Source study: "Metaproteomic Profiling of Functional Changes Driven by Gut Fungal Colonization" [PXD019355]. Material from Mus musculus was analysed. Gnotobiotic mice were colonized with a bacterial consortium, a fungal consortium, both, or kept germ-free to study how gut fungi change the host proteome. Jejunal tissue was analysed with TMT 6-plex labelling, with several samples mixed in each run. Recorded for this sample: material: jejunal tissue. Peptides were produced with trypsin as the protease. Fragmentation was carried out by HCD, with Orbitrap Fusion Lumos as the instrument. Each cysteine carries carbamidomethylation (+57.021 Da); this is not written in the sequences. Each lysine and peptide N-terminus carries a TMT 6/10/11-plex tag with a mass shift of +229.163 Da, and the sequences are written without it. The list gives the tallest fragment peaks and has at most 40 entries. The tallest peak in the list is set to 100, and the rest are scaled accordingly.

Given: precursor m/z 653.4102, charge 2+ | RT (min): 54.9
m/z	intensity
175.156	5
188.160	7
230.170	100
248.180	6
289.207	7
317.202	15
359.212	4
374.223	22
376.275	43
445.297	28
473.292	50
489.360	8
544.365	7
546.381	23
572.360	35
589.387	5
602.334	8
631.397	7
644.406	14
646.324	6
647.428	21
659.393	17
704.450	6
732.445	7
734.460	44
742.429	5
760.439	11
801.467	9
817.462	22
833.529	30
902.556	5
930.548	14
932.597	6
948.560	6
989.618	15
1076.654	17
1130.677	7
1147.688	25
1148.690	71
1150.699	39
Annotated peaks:
376.28 → y1
489.36 → y2
546.38 → y3
647.43 → y4
734.46 → y5
833.53 → y6
932.60 → y7
989.62 → y8
317.20 → b1
374.22 → b2
473.29 → b3
572.36 → b4
659.39 → b5
760.44 → b6
817.46 → b7
930.55 → b8
742.43 → b6-H2O
289.21 → a1
445.30 → a3
544.37 → a4
631.40 → a5
732.45 → a6
902.56 → a8
644.41 → p-H2O++
230.17 → cleaved tag
Candidate: SGVVSTGLK, probability 0.99
Modifications: only the fixed ones
Monoisotopic mass: 1304.8069 Da
Precursor error: -0.8 ppm
Explained intensity: 72%
Bond coverage: 8 of 8
From protein: Elongation factor 2 (Eef2, P58252)
Residues: 418-426
Protein's organism: Mus musculus
Precursor neutral mass: 1304.806 Da
Termini: one end was not made by the enzyme
Residues whose order the peaks leave open: none